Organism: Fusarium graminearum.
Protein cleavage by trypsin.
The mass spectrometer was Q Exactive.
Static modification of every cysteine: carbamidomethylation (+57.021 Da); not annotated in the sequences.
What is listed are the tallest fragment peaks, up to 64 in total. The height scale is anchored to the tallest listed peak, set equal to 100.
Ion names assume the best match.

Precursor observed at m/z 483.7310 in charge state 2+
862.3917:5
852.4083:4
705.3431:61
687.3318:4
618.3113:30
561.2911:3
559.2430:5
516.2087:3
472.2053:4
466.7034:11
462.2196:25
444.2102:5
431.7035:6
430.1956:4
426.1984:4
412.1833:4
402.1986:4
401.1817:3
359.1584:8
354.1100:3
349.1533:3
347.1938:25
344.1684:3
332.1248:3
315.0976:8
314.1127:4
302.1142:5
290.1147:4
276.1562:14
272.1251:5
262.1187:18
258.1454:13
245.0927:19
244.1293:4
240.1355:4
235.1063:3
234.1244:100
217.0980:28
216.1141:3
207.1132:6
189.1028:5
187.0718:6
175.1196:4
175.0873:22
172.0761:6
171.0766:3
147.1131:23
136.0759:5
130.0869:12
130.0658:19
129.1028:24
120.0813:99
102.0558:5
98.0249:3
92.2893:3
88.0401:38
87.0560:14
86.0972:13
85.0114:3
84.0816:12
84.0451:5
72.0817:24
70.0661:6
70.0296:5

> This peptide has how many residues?
It contains 9 residues.

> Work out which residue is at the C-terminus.
That is lysine (K).

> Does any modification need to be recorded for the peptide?
None to report.

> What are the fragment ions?
a(2) (234.1244), Imm-F (120.0813), y(7) (705.3431), Imm-D (88.0401), y(6) (618.3113), internal FS-H2O (217.0980), y(4) (462.2196), y(3) (347.1938), Imm-V (72.0817), y(1)-H2O (129.1028), y(1) (147.1131), b(2)-NH3 (245.0927), b(2) (262.1187), y(2) (276.1562), a(1) (87.0560), y(2)-H2O (258.1454), y(1)-NH3 (130.0869), Imm-K-NH3 (84.0816), internal SGVD (359.1584), internal FS-CO (207.1132), internal DA (187.0718), y(4)-H2O (444.2102), internal GVD (272.1251), Imm-E-H2O (84.0451), Imm-E (102.0558), y(7)-H2O (687.3318), y(8) (852.4083), internal SGV (244.1293), y(5) (561.2911), b(3) (349.1533), y(7)-H2O++ (344.1684), internal FS (235.1063), b(3)-NH3 (332.1248)

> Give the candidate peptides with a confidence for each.
NFSGVDAEK (very strong)